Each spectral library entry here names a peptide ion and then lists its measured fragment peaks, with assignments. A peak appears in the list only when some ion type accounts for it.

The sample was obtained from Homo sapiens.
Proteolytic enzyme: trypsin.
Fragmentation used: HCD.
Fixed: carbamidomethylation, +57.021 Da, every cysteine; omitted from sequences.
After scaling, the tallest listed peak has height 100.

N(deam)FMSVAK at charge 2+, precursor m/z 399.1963
120.081	17	immonium F
129.102	11	y1-18
130.086	5	y1-17
147.113	9	y1
159.113	1	int SV-28
187.109	1	int SV
200.140	7	y2-18
201.069	1	int MS-18
201.123	1	y2-17
218.150	18	y2
219.080	2	int MS
235.108	100	a2
245.092	4	b2-18
258.145	2	int SVA
263.103	17	b2
300.136	10	int MSV-18
317.219	6	y3
318.148	5	int MSV
389.185	4	int MSVA
394.145	1	b3
404.250	34	y4
463.164	1	b4-18
517.281	4	y5-18
535.291	80	y5
Conf.: 0.99

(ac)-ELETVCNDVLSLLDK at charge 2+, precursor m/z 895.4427
102.054	12	immonium E
144.065	10	a1
147.112	10	y1
257.148	70	a2
262.139	16	y2
267.133	38	b2-18
285.144	49	b2
375.224	17	y3
414.185	33	b3
488.309	20	y4
497.223	58	b4-18
515.235	9	b4
575.341	37	y5
596.284	19	b5-18
688.426	25	y6
1016.543	33	y9
1159.570	10	y10-17
1176.591	100	y10
1275.657	44	y11
1376.704	64	y12
1505.757	24	y13
Conf.: 0.90